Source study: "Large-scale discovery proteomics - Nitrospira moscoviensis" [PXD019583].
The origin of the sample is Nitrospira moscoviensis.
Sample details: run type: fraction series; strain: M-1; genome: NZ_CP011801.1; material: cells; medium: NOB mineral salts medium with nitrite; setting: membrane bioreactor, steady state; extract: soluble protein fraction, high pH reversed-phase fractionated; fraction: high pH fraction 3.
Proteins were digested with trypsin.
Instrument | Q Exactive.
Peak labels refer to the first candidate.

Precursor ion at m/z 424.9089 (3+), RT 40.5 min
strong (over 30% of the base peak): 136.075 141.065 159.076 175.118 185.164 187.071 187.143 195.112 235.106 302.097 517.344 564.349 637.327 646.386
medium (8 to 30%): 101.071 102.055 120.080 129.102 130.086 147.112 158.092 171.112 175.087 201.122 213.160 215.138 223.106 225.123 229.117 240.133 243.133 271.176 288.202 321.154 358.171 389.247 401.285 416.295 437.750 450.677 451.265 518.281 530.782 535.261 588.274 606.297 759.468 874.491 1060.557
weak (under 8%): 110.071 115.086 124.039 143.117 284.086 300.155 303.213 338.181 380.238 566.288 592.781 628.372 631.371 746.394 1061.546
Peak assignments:
Imm-E 102.06
y1-H2O 129.10
y1-NH3 130.09
y1 147.11
a2 185.16
b2 213.16
internal GED-H2O 284.09
internal IGE 300.16
internal GED 302.10
y2 303.21
y6++ 380.24
y3 416.30
y7++ 437.75
y4 517.34
y9++ 530.78
y5-H2O 628.37
y5 646.39
y6 759.47
y7 874.49
y9 1060.56
Best match: VIGEDLETLRK, probability 99%
Modifications: none; Precursor mass error: -2.9 ppm; Intensity explained: 36%; Backbone bonds with an ion: 8 of 10; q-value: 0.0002; Source protein: Cation efflux system protein CzcA (czcA, A0A0K2GDU9); Protein positions: 685-695; Species: Nitrospira moscoviensis; Neutral mass: 1271.705 Da; Stretches of unproven order: V1-I2, G3-E4